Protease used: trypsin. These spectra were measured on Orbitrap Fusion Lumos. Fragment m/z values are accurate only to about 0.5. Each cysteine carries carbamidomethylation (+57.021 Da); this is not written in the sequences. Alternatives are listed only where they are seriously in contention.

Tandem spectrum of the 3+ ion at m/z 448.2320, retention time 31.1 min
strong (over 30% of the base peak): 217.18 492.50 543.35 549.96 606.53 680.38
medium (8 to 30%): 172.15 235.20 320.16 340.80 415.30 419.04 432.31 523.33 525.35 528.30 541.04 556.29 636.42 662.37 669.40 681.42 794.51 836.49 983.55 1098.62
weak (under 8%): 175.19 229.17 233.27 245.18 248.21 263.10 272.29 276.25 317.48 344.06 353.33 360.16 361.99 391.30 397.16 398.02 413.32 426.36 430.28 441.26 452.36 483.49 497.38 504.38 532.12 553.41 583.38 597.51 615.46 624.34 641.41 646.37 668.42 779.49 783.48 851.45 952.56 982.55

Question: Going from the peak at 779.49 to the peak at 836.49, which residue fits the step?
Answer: The interval measures 57.00 and matches glycine (G), residue mass 57.02.

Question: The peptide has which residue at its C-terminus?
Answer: Lysine, symbol K.

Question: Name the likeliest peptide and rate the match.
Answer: MLDFGVHPPTTK (very high, 99%)

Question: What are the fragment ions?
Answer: 175.19: y3^2; 217.18: a2; 245.18: b2; 248.21: y2; 272.29: y5^2; 340.80: y6^2; 360.16: b3; 419.04: y8^2; 492.50: y9^2; 525.35: y5-H2O; 541.04: y10-H2O^2; 543.35: y5; 549.96: y10^2; 606.53: y11^2; 662.37: y6-H2O; 680.38: y6; 681.42: y6 M+1; 779.49: y7; 836.49: y8; 983.55: y9; 1098.62: y10

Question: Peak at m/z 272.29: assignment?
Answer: mz=272.29; ion=y5^2; description=the last 5 residues (PPTTK), charge 2+